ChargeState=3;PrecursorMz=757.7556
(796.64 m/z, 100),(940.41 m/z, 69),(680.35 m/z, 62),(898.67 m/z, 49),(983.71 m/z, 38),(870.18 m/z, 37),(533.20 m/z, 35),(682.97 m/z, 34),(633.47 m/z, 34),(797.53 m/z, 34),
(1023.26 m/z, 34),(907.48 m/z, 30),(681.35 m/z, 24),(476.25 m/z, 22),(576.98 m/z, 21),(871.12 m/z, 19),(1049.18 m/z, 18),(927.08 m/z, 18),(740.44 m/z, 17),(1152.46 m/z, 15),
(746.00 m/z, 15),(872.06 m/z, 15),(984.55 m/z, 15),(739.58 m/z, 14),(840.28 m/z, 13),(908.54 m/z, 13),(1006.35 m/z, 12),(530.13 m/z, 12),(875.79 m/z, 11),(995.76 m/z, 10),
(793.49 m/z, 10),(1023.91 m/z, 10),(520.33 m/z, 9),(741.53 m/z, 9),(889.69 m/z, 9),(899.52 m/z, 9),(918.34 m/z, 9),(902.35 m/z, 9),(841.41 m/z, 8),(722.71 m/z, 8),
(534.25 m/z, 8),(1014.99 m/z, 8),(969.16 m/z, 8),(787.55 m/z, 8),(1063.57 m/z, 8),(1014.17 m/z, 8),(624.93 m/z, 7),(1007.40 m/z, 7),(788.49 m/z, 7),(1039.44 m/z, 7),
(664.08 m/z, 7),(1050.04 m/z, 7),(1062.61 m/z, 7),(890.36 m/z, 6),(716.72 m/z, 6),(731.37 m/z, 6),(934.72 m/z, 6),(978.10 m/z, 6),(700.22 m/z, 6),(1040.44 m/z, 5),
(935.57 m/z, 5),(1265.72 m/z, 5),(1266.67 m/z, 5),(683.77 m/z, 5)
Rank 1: LITSDPNVQAILVNIFGGIMR (confident)
Calculated monoisotopic mass: 2270.2457 Da
Precursor error: -0.3 ppm
Cleavages seen: 14 of 20
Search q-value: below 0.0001
Ions assigned: 476.25 is y4, 520.33 is b10^2, 530.13 is b5, 533.20 is y5, 534.25 is y5 isotope, 576.98 is b11^2, 633.47 is b12^2, 680.35 is y6, 681.35 is y6 isotope, 682.97 is b13^2, 787.55 is b15-H2O^2, 793.49 is y7, 796.64 is b15^2, 840.28 is b8, 841.41 is b8 isotope, 870.18 is b16^2, 889.69 is b17-H2O^2, 898.67 is b17^2, 907.48 is y8, 908.54 is y8 isotope, 927.08 is b18^2, 983.71 is b19^2, 1014.17 is y19-H2O^2, 1023.26 is y19^2, 1039.44 is b10, 1040.44 is b10 isotope, 1049.18 is b20^2, 1152.46 is b11, 1265.72 is b12, 1266.67 is b12 isotope

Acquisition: The sample comes from Magallana gigas. The enzyme used for digestion was trypsin. The fragment scans are low resolution (about ±0.5 m/z).